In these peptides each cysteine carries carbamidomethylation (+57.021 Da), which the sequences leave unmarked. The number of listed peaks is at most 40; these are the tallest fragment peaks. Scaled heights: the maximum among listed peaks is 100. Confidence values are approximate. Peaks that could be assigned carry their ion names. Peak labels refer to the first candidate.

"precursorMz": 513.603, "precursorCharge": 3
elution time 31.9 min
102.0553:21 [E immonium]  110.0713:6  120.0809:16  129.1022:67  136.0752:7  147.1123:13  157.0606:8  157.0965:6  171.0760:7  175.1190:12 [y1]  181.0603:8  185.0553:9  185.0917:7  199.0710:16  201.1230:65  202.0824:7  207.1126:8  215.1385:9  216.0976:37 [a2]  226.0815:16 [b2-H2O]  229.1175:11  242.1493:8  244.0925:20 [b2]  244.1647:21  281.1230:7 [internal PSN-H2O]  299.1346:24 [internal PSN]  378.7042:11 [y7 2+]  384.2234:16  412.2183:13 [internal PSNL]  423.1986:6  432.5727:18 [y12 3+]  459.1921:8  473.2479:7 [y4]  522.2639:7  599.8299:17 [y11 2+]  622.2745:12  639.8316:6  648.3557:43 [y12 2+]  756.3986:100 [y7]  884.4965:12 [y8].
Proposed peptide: NEPSNLKPSVNSPR [strong]
Modifications: none; Matched intensity: 50%; Observed mass: 1537.787 Da; Residues whose order the peaks leave open: N1-E2, S4-L6, P8-V10, N11-P13

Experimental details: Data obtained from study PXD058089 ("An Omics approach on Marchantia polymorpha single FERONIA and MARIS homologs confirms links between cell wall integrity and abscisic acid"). Sample origin: Marchantia polymorpha. Sample details: run type: fraction series; material: thallus with rhizoids; pooled conditions: Tak-1, Tak-2, Mpfer-1, Mpmri-1; extract: strong cation exchange fractionation; fraction: SCX fraction 7. Digestion was done with trypsin. Fragmentation by HCD; spectra measured on Q Exactive Plus.